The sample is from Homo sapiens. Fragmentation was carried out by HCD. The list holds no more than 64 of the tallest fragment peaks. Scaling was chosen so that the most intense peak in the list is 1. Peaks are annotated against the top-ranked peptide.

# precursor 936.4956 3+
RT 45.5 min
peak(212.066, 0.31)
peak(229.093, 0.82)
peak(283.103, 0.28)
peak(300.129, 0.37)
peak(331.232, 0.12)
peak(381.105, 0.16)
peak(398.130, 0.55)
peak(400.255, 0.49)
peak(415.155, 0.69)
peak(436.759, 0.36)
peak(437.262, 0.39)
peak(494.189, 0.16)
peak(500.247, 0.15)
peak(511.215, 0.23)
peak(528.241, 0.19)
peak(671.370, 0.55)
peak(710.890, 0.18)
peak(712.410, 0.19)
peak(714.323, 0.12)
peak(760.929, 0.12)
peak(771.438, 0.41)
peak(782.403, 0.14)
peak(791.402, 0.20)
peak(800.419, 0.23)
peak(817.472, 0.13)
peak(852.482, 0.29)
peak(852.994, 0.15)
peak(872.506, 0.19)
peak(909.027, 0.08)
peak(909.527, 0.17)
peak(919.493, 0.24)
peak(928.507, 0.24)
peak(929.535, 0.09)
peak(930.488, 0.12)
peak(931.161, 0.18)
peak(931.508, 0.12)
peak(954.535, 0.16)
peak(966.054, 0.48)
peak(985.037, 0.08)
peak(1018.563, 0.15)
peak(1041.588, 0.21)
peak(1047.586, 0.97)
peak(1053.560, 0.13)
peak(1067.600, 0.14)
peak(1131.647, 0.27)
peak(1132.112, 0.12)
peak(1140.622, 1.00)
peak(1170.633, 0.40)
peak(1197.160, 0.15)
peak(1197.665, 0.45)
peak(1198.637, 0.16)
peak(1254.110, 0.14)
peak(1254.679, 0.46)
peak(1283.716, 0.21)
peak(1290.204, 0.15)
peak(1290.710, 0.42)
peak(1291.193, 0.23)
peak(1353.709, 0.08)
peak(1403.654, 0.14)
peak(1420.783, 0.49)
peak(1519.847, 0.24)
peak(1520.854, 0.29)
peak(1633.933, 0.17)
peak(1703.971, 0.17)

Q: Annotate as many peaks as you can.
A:
- 331.232: y3 +ALK
- 671.370: y6 +PNE
- 800.419: y7 +E
- 928.507: y8 +K
- 1041.588: y9 +L
- 1170.633: y10 +E
- 1283.716: y11 +I
- 1420.783: y12 +H
- 710.890: y12++
- 1519.847: y13 +V
- 1703.971: y15 +AI
- 852.482: y15++
- 909.027: y16++ +L
- 966.054: y17++ +N
- 1047.586: y18++ +Y
- 1140.622: y19++ +W
- 1197.160: y20++ +L
- 1254.679: y21++ +D
- 1290.204: y22++ +A
- 229.093: b2 +NN
- 300.129: b3 +A
- 415.155: b4 +D
- 528.241: b5 +L
- 714.323: b6 +W
- 782.403: y7-H2O
- 1132.112: y19-NH3++
- 212.066: b2-NH3
- 283.103: b3-NH3
- 398.130: b4-NH3
- 511.215: b5-NH3
- 500.247: a5
- 930.488: precursor-H2O+++
- 1290.710: y22++ isotope
- 1520.854: y13 isotope

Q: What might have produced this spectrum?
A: {"NNADLWYNLAIVHIELKEPNEALK": "secure"}